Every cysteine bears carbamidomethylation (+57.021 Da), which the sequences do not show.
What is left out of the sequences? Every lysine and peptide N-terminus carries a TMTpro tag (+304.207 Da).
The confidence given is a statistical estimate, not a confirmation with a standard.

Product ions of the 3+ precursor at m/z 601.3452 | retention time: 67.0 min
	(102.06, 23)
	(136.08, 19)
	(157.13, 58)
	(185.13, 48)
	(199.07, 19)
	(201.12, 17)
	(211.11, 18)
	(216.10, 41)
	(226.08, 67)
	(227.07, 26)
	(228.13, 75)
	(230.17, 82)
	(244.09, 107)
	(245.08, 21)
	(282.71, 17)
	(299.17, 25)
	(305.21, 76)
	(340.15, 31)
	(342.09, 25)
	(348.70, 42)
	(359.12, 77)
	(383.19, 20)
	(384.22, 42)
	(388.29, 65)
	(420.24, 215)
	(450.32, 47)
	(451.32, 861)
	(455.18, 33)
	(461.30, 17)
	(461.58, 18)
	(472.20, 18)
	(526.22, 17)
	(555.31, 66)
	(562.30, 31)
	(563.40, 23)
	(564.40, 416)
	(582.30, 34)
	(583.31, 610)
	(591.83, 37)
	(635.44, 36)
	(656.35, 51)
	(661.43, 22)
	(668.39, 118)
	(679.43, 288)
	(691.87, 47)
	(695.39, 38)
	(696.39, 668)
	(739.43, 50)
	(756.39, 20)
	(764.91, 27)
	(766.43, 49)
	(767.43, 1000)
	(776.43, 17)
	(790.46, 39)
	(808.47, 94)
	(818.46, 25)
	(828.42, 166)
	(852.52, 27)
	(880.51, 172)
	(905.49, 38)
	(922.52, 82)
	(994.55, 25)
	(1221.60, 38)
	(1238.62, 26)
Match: DYIALNEDLK (likely); DYLALNEDLK (long shot)
Neutral mass: 1801.014 Da
Peak annotations (first sequence):
102.06  immonium E
136.08  immonium Y
157.13  int. IA-CO
185.13  int. IA
216.10  int. NE-CO
226.08  int. NE-H2O
227.07  int. ED-H2O
228.13  int. LN
244.09  int. NE
245.08  int. ED
282.71  y2^2+
299.17  int. ALN
305.21  intact tag
359.12  int. NED
420.24  b1
451.32  y1
472.20  int. LNED
555.31  a2
564.40  y2
583.31  b2
661.43  y3-H2O
668.39  a3
679.43  y3
696.39  b3
739.43  a4
767.43  b4
790.46  y4-H2O
808.47  y4
852.52  a5
880.51  b5
905.49  y5-NH3
922.52  y5
994.55  b6
1221.60  b8-NH3
1238.62  b8

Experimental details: Sample origin: Mus musculus. Experimental condition: material: heart. Proteolysis was carried out with trypsin. Precursors were fragmented using HCD; instrument: Orbitrap Fusion Lumos.